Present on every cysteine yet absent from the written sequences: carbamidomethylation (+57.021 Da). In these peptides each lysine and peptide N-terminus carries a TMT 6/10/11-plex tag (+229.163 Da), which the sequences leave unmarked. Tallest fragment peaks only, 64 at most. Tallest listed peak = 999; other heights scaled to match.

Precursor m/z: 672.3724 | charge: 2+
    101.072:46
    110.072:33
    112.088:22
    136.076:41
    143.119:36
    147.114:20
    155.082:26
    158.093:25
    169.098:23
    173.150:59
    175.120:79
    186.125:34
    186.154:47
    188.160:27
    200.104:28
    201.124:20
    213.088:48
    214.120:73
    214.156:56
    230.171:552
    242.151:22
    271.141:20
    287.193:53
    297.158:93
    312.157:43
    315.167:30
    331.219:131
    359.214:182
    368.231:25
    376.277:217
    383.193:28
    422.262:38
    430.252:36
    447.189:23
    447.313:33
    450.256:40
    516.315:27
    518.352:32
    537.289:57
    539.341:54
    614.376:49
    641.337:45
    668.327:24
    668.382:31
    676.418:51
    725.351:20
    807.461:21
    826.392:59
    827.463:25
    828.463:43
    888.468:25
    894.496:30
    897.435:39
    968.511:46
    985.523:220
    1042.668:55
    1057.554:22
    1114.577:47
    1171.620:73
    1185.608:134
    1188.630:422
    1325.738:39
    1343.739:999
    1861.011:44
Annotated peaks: 376.277 y1 +K | 447.313 y2 +A | 518.352 y3 +A | 676.418 y5 +GT | 807.461 y6 +M | 894.496 y7 +S | 1057.554 y8 +Y | 287.193 b1 +G | 450.256 b2 +Y | 537.289 b3 +S | 668.327 b4 +M | 725.351 b5 +G | 826.392 b6 +T | 897.435 b7 +A | 422.262 a2 | 1343.739 parent | 136.076 immonium Y | 230.171 whole tag
Candidate: GYSMGTAAK - 99%
Modified residues: only the fixed ones | Calculated monoisotopic mass: 1342.7321 Da | Precursor error: -1.4 ppm | Share of listed intensity explained: 46% | Cleavages seen: 8 of 8 | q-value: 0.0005 | Order not shown by the fragments: none

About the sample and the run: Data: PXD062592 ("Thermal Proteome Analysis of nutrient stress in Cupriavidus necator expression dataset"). The sample derives from Cupriavidus necator H16. Recorded for this sample: strain: H16; material: cells. Proteins were subjected to digestion with trypsin. These spectra were measured on Q Exactive. Multiply charged fragments may be listed at their singly charged m/z, since the data were charge-deconvoluted.